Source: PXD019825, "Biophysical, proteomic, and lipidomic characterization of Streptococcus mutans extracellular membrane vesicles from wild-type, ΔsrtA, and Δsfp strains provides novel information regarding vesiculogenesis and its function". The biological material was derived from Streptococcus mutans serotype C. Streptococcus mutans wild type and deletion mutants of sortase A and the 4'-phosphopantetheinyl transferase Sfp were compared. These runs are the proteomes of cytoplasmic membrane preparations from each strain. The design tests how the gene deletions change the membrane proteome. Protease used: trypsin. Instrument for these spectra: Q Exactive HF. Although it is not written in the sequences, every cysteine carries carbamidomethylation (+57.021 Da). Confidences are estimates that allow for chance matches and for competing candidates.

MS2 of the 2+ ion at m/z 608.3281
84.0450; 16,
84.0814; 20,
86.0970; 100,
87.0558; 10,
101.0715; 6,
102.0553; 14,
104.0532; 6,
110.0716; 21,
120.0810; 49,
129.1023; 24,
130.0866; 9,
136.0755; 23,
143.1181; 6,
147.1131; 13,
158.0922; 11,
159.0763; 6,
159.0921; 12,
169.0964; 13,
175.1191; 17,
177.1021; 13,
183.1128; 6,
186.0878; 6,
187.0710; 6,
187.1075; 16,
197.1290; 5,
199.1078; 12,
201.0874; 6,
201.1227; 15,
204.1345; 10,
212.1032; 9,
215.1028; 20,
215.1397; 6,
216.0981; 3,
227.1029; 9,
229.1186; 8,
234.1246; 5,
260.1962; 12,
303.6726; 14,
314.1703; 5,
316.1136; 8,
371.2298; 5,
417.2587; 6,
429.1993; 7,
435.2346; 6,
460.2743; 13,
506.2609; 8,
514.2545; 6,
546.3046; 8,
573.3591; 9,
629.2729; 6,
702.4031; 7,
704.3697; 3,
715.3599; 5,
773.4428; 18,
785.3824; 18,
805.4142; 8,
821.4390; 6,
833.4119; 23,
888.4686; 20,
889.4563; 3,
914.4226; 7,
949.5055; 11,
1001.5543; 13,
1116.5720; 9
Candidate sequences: {"VDLDAEIAELK": 0.99}
Mods: none
Molecular formula: C53H90N12O20
Theoretical neutral mass: 1214.6394 Da
Precursor mass error: +1.8 ppm
Cleavages seen: 9 of 10
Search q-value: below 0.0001
Protein's organism: Streptococcus mutans
Order not shown by the fragments: A8-E9
Peak annotations: 147.1131 (y1 +K) | 260.1962 (y2 +L) | 460.2743 (y4 +AE) | 573.3591 (y5 +I) | 702.4031 (y6 +E) | 773.4428 (y7 +A) | 888.4686 (y8 +D) | 1001.5543 (y9 +L) | 1116.5720 (y10 +D) | 215.1028 (b2 +VD) | 514.2545 (b5 +LDA) | 129.1023 (y1-H2O) | 130.0866 (y1-NH3) | 371.2298 (y3-H2O) | 187.1075 (a2) | 314.1703 (int. AEI) | 316.1136 (int. DAE) | 429.1993 (int. LDAE) | 84.0450 (E-H2O immonium) | 84.0814 (K-NH3 immonium) | 86.0970 (L/I immonium) | 102.0553 (E immonium)